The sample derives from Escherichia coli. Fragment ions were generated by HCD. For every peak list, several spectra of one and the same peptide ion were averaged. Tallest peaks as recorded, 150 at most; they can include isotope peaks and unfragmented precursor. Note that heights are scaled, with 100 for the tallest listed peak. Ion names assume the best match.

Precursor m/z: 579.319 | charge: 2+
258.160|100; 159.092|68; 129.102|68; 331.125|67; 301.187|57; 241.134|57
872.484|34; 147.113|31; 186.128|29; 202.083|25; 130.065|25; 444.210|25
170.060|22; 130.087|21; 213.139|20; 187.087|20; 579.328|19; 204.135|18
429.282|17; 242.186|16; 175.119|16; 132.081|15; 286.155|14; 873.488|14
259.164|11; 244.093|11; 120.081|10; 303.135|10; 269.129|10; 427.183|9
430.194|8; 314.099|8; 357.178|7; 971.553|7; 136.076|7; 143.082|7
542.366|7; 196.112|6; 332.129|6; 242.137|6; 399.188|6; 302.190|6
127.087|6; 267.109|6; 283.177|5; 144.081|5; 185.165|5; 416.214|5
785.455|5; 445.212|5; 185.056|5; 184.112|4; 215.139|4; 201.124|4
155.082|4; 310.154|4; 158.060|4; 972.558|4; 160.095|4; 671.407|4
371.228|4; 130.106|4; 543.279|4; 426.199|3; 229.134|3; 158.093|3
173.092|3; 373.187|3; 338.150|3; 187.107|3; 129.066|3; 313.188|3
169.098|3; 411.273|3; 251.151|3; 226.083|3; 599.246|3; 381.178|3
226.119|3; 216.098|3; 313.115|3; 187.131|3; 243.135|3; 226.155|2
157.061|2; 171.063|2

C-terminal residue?
Lysine, K.

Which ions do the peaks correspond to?
- 129.102: y1-H2O
- 130.087: y1-NH3
- 130.106: y1-H2O iso1
- 147.113: y1
- 159.092: imm W
- 160.095: imm W iso1
- 186.128: y2-H2O
- 187.107: y2-NH3
- 187.131: y2-H2O iso1
- 204.135: y2
- 258.160: a2
- 259.164: a2 iso1
- 283.177: y3-H2O
- 286.155: b2
- 301.187: y3
- 302.190: y3 iso1
- 313.115: int. SNE-H2O
- 331.125: int. SNE
- 332.129: int. SNE iso1
- 357.178: int. NEL
- 371.228: int. ELK
- 373.187: b3
- 411.273: y4-H2O
- 429.282: y4
- 430.194: int. VSNE
- 444.210: int. SNEL
- 445.212: int. SNEL iso1
- 542.366: y5
- 579.328: precursor^2
- 599.246: b5-NH3
- 671.407: y6
- 785.455: y7
- 872.484: y8
- 873.488: y8 iso1
- 971.553: y9
- 972.558: y9 iso1

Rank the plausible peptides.
WVSNELKPGK, near certain

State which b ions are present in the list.
b2 and b3.

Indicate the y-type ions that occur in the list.
y1, y2, y3, y4, y5, y6, y7, y8 and y9.